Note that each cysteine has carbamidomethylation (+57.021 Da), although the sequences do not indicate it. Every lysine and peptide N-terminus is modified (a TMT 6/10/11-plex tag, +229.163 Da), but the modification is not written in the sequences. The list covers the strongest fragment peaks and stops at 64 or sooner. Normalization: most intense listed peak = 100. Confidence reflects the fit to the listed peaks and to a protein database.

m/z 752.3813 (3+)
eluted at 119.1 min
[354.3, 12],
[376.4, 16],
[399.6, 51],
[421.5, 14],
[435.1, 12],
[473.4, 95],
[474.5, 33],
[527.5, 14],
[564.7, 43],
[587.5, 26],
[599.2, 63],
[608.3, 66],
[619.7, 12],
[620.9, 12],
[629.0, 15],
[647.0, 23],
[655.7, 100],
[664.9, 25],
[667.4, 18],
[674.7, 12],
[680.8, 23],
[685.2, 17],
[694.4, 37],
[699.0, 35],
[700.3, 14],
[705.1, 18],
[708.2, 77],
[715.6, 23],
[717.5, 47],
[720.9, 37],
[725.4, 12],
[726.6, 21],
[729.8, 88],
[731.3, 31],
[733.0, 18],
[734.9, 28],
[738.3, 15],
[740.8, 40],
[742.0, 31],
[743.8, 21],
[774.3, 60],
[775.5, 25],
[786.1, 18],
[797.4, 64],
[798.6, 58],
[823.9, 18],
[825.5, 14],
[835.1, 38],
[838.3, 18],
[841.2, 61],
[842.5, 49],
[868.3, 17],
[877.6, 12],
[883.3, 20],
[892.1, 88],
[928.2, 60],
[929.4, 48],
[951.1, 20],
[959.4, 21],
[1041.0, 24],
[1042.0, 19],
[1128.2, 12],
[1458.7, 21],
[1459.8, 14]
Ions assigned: y9++ or b8++ 564.7 | b9++ 608.3 | y10-H2O++ 619.7 | y10++ 629.0 | b10++ 664.9 | b11-H2O++ 699.0 | b11++ 708.2 | b5+ 774.3 | b5+ iso1 775.5 | y6+ 841.2 | y7+ 928.2 | b15++ 959.4 | b16++ 1041.0
Possible peptides: {"ILASCPQQSLSPENYYR": "90%"}
PTMs: only the fixed ones; Bond coverage: 7 of 16; From protein: Transport and Golgi organization protein 6 homolog (TANGO6, Q9C0B7); Neutral mass: 2254.122 Da

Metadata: The biological source of the sample is Homo sapiens. The sample: run type: fraction series; material: hiPSC-derived pancreatic endocrine cells and adult pancreatic islets (mixed in TMT pool); extract: basic pH reversed-phase peptide fraction. Protein digestion was performed with trypsin. The peptide ions were fragmented by CID; the mass spectrometer was Orbitrap Fusion. MS2 resolution: low (0.5 m/z tolerance).